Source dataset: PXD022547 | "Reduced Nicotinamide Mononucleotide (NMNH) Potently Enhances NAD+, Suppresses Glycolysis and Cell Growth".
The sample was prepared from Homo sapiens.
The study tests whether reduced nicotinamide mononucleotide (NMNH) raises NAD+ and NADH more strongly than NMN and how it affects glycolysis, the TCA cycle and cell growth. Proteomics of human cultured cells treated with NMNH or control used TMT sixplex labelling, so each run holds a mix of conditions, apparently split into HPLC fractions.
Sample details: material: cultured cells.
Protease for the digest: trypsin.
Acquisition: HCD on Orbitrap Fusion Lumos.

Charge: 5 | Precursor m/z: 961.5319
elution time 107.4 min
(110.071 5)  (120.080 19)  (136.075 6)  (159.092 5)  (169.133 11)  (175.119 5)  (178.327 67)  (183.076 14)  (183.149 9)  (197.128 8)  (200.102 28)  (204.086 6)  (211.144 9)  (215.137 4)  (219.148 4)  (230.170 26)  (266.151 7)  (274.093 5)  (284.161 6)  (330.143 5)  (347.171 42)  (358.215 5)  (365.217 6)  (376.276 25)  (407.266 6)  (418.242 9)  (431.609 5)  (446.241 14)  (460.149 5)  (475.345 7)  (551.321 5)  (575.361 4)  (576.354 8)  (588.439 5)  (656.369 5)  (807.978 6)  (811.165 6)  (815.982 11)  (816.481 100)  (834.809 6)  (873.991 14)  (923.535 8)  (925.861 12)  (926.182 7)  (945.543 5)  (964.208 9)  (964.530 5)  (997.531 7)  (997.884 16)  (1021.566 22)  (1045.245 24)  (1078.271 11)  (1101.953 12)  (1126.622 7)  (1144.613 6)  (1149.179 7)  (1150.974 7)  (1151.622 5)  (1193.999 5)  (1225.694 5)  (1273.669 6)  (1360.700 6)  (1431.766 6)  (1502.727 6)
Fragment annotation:
ion	m/z
y1	376.276
y3	576.354
y10++	816.481
y11++	873.991
y12++	923.535
y16+++	834.809
y18+++	925.861
y19+++	964.208
y20+++	997.884
y21+++	1021.566
y22+++	1045.245
y23+++	1078.271
y24+++	1101.953
y25+++	1150.974
y26+++	1193.999
b2	200.102
b3	347.171
b4	446.241
b6	656.369
y10-NH3++	807.978
b2-NH3	183.076
b3-NH3	330.143
a4	418.242
internal VP-CO	169.133
internal PL-CO	183.149
internal VP	197.128
internal PL	211.144
internal PVS-H2O	266.151
internal PVS	284.161
internal VPLP	407.266
imm F	120.080
intact tag	230.170
What it could be: {"AQFVPLPVSVSVEFAVAATDC[Carbamidomethyl]IAK[TMT6plex]EVVDPTK[TMT6plex]C[Carbamidomethyl]NLLAEK[TMT6plex]": 0.99}
Molecular formula: C208[13C]12H359N48[15N]3O63S2
Theoretical neutral mass: 4802.6211 Da
Precursor error: +0.4 ppm
Matched intensity: 67%
Source protein: Alpha-2-HS-glycoprotein (AHSG, P12763)
Location: 188-225
Organism: Bos taurus
Observed mass: 4802.623 Da
Residues whose order the peaks leave open: A1-Q2, P5-L6, P7-V12, C21-I22, A23-V26, P29-L35, A36-E37